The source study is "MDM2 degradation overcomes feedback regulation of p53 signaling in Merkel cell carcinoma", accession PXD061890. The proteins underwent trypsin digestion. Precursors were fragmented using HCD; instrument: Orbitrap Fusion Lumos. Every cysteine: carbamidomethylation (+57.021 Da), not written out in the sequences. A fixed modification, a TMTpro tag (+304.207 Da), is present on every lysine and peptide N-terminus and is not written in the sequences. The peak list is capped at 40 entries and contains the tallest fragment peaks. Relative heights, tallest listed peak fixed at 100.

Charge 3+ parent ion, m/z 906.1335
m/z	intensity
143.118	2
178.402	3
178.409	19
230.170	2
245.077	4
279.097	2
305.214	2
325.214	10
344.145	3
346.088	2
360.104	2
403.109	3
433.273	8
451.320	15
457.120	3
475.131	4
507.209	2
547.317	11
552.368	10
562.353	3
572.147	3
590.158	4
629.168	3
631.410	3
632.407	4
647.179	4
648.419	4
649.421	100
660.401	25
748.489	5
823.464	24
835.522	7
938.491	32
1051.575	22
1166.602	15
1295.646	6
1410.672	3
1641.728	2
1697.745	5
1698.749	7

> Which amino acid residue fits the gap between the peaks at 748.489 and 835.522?
The difference is 87.033, which corresponds to serine (S), residue mass 87.032.

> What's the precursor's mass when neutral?
The neutral mass is 2715.379 Da, from (m/z − 1.00728) × 3.

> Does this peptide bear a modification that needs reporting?
Modifications to report: none.

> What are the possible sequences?
QNLYDLDEDDDGIASVPTK, probability 99%

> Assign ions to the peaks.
[(245.077, "internal DE"), (279.097, "internal YD"), (305.214, "tag ion"), (325.214, "y3^2"), (344.145, "internal DLD"), (346.088, "internal DDD"), (360.104, "internal DED"), (403.109, "internal DDDG"), (433.273, "b1"), (451.320, "y1"), (475.131, "internal DEDD"), (507.209, "internal YDLD"), (547.317, "b2"), (552.368, "y2"), (631.410, "y3-18"), (632.407, "a3"), (649.421, "y3"), (660.401, "b3"), (748.489, "y4"), (823.464, "b4"), (835.522, "y5"), (938.491, "b5"), (1051.575, "b6"), (1166.602, "b7"), (1295.646, "b8"), (1410.672, "b9"), (1697.745, "b12"), (1698.749, "b12 13C")]